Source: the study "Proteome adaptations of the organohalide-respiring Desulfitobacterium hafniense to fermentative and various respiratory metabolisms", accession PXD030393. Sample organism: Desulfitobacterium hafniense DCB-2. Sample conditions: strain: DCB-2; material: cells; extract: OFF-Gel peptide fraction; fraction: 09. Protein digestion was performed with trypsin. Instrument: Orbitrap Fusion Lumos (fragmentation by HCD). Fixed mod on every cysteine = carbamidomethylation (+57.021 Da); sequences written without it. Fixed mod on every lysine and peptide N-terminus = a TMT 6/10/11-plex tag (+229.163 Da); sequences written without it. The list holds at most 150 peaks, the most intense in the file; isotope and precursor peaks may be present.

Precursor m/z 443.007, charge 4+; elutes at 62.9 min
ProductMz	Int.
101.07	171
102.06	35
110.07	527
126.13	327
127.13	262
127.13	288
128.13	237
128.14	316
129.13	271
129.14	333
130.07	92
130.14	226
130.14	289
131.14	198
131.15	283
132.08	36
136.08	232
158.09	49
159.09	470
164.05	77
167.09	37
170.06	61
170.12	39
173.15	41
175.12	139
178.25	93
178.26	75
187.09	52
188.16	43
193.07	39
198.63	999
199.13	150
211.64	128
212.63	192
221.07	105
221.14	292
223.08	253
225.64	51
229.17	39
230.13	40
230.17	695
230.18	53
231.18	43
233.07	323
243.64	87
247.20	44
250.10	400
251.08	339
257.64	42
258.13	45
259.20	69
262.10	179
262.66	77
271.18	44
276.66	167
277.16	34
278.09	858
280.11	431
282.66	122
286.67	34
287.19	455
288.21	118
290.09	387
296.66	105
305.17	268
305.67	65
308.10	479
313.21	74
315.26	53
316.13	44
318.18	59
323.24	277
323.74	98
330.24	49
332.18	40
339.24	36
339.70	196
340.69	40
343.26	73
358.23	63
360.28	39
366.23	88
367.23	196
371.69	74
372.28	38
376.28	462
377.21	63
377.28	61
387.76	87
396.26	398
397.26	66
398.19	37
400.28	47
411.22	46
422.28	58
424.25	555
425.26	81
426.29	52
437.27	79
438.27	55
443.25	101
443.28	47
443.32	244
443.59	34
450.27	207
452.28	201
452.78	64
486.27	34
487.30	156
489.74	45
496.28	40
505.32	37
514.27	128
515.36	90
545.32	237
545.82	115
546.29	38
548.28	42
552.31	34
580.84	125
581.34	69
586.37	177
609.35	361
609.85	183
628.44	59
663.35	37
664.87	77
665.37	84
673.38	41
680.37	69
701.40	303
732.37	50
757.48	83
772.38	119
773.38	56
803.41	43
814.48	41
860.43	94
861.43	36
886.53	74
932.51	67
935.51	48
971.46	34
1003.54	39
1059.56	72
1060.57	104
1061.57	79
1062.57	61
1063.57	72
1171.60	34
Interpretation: GHQGAWEELRK
Certainty: 99%
Chemical formula: C73[13C]8H127N21[15N]2O21
Theoretical neutral mass: 1767.9786 Da
Cleavages seen: 9 of 10
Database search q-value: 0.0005
Interpreted peaks: 230.17 (whole tag); 424.25 (b2); 110.07 (imm(H)); 159.09 (imm(W)); 376.28 (y1); 287.19 (b1); 396.26 (a2); 609.35 (y8 2+); 129.14 (tag reporter); 126.13 (tag reporter); 128.14 (tag reporter); 130.14 (tag reporter); 127.13 (tag reporter); 131.15 (tag reporter); 323.24 (y3 2+); 129.13 (tag reporter); 305.17 (b4 2+); 127.13 (tag reporter); 545.32 (y6 2+); 128.13 (tag reporter); 130.14 (tag reporter); 452.28 (y5 2+); 131.14 (tag reporter); 212.63 (b2 2+); 609.85 (y8 2+ iso1); 101.07 (imm(Q)); 276.66 (b3 2+); 580.84 (y7 2+); 545.82 (y6 2+ iso1); 296.66 (b4-NH3 2+); 323.74 (y3 2+ iso1); 515.36 (y2-NH3); 387.76 (y4 2+); 665.37 (y9-NH3 2+ iso1); 757.48 (y4-NH3); 425.26 (b2 iso1); 664.87 (y9-NH3 2+); 886.53 (y5-NH3); 259.20 (a1); 581.34 (y7 2+ iso1); 680.37 (b5); 397.26 (a2 iso1); 305.67 (b4 2+ iso1); 452.78 (y5 2+ iso1); 377.28 (y1 iso1); 628.44 (y3-NH3); 489.74 (b7-NH3 2+); 231.18 (whole tag iso1); 673.38 (y9 2+); 332.18 (b5-NH3 2+); 340.69 (b5 2+); 663.35 (b5-NH3); 102.06 (imm(E)); 552.31 (b3); 277.16 (b3 2+ iso1)